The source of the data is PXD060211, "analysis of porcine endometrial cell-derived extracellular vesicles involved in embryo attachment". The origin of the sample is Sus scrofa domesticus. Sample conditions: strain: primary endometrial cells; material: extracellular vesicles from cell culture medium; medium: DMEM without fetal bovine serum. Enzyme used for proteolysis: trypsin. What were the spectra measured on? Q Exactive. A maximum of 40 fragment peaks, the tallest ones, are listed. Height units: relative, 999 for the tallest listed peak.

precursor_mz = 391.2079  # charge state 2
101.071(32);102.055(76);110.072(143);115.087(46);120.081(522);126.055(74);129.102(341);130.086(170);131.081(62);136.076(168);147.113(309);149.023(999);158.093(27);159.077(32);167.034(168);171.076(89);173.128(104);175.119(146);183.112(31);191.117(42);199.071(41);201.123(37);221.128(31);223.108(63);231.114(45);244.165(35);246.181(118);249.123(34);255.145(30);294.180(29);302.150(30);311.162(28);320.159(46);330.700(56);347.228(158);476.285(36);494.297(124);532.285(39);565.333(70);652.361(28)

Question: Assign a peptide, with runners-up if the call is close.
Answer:
  ESAFTVK: 99%

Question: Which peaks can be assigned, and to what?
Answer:
147.113: y1
246.181: y2
347.228: y3
494.297: y4
565.333: y5
652.361: y6
129.102: y1-H2O
130.086: y1-NH3
476.285: y4-H2O
199.071: b2-H2O
102.055: a1
302.150: int AFT-H2O
320.159: int AFT
120.081: Imm-F

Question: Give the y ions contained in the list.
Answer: y1, y2, y3, y4, y5 and y6.

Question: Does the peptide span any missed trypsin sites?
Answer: Missed sites: 0.

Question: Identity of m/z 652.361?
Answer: m/z: 652.361 | Ion: y6 | Description: the last 6 residues (SAFTVK), charge 1+

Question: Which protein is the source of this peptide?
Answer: Protein HP-20 homolog (LOC110258309, A0A4X1SQY6), residues 66 to 72; number of other genes with the same peptide: 5.